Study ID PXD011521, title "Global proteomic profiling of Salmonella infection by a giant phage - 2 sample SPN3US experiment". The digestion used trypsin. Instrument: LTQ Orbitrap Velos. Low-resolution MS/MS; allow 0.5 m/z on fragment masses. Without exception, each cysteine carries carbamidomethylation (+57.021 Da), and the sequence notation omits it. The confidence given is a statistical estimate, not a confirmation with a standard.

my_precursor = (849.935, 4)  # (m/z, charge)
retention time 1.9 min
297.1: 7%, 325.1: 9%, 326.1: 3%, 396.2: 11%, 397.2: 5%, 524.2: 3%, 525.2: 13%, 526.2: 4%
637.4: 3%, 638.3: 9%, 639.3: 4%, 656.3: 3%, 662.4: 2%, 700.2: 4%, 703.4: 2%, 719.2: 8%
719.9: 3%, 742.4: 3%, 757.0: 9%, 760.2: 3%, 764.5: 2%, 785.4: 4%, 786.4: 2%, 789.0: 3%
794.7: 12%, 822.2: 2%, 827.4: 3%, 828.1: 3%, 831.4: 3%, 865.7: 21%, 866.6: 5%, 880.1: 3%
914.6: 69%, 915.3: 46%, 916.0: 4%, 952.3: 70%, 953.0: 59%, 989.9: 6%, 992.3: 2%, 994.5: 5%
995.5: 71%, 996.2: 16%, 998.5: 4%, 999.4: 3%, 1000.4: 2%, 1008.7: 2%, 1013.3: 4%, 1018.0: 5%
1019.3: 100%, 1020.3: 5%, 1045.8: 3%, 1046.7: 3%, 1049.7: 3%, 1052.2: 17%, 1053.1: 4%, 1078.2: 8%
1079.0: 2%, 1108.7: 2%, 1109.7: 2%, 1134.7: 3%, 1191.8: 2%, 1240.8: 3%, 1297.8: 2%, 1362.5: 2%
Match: EDVAQLFNVLLGDSHGLNIETLDKDVALDSR, 90%
Modifications: none; Chemical formula: C147H238N40O52; Calculated monoisotopic mass: 3395.7209 Da; Backbone bonds with an ion: 9 of 30
Fragment annotation: b5-H2O (525.2), b6-H2O (638.3), b6 (656.3), y21^3+ (757.0), b7-H2O (785.4), y22^3+ or y14^2+ (794.7), y24^3+ (865.7), y16^2+ (880.1), y25^3+ (914.6), y26^3+ (952.3), b18-H2O^2+ (953.0), y18^2+ (992.3), b9-H2O (998.5), y19^2+ (1049.7), y20^2+ (1078.2), y21^2+ (1134.7), y23^2+ (1240.8), y24^2+ (1297.8)